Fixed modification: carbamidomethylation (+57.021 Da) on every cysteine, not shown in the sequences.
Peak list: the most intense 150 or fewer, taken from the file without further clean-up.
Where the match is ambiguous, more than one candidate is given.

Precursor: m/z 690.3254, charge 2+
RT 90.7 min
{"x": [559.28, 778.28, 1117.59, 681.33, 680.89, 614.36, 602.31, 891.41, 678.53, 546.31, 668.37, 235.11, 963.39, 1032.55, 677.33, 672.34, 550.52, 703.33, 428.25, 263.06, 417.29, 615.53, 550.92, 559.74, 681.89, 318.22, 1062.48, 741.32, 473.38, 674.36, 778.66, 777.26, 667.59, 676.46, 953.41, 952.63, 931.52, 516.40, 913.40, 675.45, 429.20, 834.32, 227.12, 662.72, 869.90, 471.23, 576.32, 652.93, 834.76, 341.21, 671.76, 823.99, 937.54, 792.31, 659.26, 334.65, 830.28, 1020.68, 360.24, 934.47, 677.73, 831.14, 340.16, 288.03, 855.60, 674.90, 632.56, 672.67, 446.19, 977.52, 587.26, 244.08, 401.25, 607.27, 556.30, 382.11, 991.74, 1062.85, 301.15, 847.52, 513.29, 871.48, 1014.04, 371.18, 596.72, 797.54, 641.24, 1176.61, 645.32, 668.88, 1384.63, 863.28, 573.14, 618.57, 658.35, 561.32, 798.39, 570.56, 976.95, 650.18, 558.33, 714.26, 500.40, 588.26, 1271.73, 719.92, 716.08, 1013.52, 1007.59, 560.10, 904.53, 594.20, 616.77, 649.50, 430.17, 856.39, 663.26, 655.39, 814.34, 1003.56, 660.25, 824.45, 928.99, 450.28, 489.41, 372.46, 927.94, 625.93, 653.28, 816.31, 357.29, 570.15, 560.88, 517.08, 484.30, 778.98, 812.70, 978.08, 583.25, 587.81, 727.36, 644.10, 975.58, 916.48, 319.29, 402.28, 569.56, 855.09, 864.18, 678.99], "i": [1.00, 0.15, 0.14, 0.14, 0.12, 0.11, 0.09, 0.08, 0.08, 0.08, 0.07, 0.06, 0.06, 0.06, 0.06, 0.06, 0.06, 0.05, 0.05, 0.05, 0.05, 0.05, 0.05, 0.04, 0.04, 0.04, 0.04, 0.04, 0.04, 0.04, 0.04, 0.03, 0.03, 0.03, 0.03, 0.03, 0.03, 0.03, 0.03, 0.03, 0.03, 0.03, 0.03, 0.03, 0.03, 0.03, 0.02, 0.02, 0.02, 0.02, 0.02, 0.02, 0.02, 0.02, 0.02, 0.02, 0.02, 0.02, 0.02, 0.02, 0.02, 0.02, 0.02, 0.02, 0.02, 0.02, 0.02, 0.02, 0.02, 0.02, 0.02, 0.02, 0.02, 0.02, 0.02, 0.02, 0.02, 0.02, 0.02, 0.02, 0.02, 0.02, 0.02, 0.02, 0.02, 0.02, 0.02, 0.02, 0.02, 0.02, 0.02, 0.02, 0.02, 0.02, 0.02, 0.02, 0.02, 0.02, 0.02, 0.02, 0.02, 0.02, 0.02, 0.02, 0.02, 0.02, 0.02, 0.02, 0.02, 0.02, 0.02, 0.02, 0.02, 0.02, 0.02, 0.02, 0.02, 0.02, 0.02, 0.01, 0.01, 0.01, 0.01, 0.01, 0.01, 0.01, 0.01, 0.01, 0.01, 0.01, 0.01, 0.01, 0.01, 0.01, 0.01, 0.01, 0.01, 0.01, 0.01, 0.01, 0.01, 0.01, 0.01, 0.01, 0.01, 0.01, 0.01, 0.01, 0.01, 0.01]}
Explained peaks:
- 235.11: a2
- 263.06: b2
- 318.22: y3
- 360.24: b3
- 417.29: y4
- 446.19: y8^2
- 471.23: b4-H2O
- 546.31: y5
- 559.28: y10^2
- 602.31: b5
- 659.26: y6-H2O
- 677.33: y6
- 681.33: precursor-H2O^2
- 703.33: b6
- 778.28: y7
- 834.32: b7
- 891.41: y8
- 963.39: b8
- 1062.48: b9
- 1117.59: y10
Call: DFPELTMEVNGK
Est. probability: 0.99
Not ruled out: none close
Modified residues: none
Formula: C60H94N14O21S
Theoretical neutral mass: 1378.6439 Da
Precursor mass error: -5.5 ppm
Matched intensity: 42%
Cleavages seen: 8 of 11
Protein match: H(+)-transporting two-sector ATPase (AB1Y20_014614, A0AB34IDL3)
Position in protein: 276-287
Order not fixed by the main ion series: D1-F2, N10-K12

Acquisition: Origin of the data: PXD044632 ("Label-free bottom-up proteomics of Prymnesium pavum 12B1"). Sample from Prymnesium parvum. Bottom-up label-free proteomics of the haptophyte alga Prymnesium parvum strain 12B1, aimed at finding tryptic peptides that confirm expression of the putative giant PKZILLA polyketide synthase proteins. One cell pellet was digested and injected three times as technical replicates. Experimental condition: strain: 12B1; material: lyophilized cell pellet; extract: tryptic peptides (urea/SDS lysate). Digestion protease: trypsin. Precursors were fragmented using CID; instrument: Orbitrap Fusion. Expect fragment mass errors of up to 0.5 m/z.